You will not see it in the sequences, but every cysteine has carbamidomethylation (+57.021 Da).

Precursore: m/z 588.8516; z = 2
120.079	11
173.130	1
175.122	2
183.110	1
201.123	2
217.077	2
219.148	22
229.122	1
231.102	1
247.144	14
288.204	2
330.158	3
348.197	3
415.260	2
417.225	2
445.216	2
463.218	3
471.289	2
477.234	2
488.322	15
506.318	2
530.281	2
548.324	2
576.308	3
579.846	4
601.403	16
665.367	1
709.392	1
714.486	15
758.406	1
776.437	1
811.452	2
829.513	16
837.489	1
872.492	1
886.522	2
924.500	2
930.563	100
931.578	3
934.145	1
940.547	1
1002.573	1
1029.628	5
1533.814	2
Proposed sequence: FVTDLISLIR - almost certain, 99%
PTMs: none | Elemental formula: C55H93N13O15 | Calculated mass: 1175.6914 Da | Mass error: -2.3 ppm | Share of listed intensity explained: 85% | Cleavages seen: 7 of 9 | Order not shown by the fragments: S7-L8, I9-R10
Ion assignments:
imm F: 120.079
int. VT-CO: 173.130
int. VT: 201.123
a2: 219.148
b2: 247.144
y2: 288.204
y7^2: 415.260
b4: 463.218
y4-NH3: 471.289
y4: 488.322
y9-H2O^2: 506.318
b5: 576.308
precursor-H2O^2: 579.846
y5: 601.403
y6: 714.486
b7-H2O: 758.406
y7: 829.513
y8: 930.563
y9: 1029.628

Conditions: The sample comes from Sus scrofa domesticus. Conditions of this sample: material: spermatozoa. Digestion protease: trypsin. Data acquired on TripleTOF 5600.